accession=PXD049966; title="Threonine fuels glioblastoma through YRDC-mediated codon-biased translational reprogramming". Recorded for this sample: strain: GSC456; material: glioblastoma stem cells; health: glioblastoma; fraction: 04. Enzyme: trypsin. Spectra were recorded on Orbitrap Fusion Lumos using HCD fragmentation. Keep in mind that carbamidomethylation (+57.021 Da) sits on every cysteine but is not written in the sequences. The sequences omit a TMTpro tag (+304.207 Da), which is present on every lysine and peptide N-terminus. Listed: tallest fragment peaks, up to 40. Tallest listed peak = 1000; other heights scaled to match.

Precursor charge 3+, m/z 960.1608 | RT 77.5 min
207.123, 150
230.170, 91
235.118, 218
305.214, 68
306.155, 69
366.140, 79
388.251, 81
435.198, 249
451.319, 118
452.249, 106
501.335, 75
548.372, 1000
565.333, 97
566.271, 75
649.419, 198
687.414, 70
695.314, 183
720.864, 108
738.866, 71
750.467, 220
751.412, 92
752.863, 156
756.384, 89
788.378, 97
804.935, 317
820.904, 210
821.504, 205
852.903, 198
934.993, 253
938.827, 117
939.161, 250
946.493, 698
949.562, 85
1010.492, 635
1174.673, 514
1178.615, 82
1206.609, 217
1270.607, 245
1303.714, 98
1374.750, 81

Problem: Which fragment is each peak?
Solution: 451.319 -> y1 +K, 548.372 -> y2 +P, 649.419 -> y3 +T, 750.467 -> y4 +T, 821.504 -> y5 +A, 949.562 -> y6 +Q, 1174.673 -> y8 +PQ, 1303.714 -> y9 +E, 1374.750 -> y10 +A, 804.935 -> y12^2 +PH, 934.993 -> y14^2 +PY, 452.249 -> b1 +M(ox), 565.333 -> b2 +L, 751.412 -> b3 +W, 1010.492 -> b6 +GSD, 1270.607 -> b8 +PY, 752.863 -> b10^2 +PH, 788.378 -> b11^2 +A, 852.903 -> b12^2 +E, 501.335 -> b2-CH4SO, 687.414 -> b3-CH4SO, 946.493 -> b6-CH4SO, 1206.609 -> b8-CH4SO, 938.827 -> prec-CH4SO^3, 207.123 -> int PH-CO, 235.118 -> int PH, 306.155 -> int PHA, 435.198 -> int PHAE, 566.271 -> int PYPHA, 695.314 -> int PYPHAE, 305.214 -> intact tag, 939.161 -> prec-CH4SO^3 isotope

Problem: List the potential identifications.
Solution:
1) M(ox)LWGSDPYPHAEPQQATTPK (confidence 99%)